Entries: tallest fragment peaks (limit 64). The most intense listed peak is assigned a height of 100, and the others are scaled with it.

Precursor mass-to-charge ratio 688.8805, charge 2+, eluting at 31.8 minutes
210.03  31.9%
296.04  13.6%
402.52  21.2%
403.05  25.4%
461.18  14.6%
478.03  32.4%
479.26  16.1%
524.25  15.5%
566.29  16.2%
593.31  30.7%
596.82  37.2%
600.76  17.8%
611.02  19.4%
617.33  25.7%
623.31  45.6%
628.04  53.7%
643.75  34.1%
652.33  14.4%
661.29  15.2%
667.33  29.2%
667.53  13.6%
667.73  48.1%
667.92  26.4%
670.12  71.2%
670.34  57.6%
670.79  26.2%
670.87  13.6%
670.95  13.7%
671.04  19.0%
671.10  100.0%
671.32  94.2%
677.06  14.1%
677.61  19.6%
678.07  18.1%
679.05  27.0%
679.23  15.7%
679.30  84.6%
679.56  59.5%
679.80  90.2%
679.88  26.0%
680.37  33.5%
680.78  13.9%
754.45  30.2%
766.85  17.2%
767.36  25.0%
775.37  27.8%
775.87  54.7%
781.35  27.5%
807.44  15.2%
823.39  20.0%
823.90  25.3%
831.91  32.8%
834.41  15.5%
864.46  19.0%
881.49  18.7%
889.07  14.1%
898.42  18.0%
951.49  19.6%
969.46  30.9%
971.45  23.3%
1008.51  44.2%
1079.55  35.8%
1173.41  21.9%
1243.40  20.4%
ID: IAIAGSGALGSGFGAK (99%)
Calculated monoisotopic mass: 1375.7460 Da
Matched intensity: 17%
Bond coverage: 9 of 15
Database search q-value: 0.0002
Residues the ladder does not order: I1-A2, A8-L9, G12-K16
Peak assignments: y5 = 479.26, y6 = 566.29, y7 = 623.31, y9 = 807.44, y10 = 864.46, y11 = 951.49, y12 = 1008.51, y13 = 1079.55, y14(2+) = 596.82, b9 = 754.45, p-18(2+) = 679.88, p-17(2+) = 680.37

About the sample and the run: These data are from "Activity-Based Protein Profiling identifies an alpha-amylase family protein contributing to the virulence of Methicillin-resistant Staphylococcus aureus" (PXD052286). Sample: Staphylococcus aureus. Conditions of this sample: strain: USA300 JE2; material: cells; medium: tryptic soy agar with 100 mM MgCl2; time: 24 h growth; extract: streptavidin enrichment of probe-labelled proteins. Digestion protease: trypsin. Instrument = LTQ Orbitrap; fragmentation = CID.